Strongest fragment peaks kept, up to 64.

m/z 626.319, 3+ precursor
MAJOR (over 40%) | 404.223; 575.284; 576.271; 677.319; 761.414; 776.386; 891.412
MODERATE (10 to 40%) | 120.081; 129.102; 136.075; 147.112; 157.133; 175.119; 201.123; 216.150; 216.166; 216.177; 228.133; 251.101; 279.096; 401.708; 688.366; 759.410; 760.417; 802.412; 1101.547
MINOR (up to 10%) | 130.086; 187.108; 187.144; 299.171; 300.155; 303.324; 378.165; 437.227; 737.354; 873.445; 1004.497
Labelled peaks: y7 (776.386) | y8 (891.412) | y9 (1004.497) | y14(2+) (759.410) | b7 (802.412) | b7(2+) (401.708) | b8 (873.445) | b8(2+) (437.227) | b10 (1101.547) | y2-H2O (201.123) | int(AID) (300.155)
Interpretation: MIDSNKLAIDIQQGMLS 45%
Measured neutral mass: 1875.935 Da

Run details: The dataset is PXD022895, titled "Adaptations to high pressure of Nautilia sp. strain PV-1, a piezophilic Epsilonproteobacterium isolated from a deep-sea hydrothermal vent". Biological source: Nautilia sp. PV-1. Cells lysed in Laemmli buffer with sonication and urea, SDS-PAGE gel bands trypsin-digested, peptides desalted on a precolumn and separated on a 75 µm nano column; label-free spectral counting on Q Exactive HF with nanoelectrospray. Conditions of this sample: strain: PV-1; material: cells; genome: NZ_CP026530. Protein digestion was performed with trypsin. Acquired on Q Exactive HF.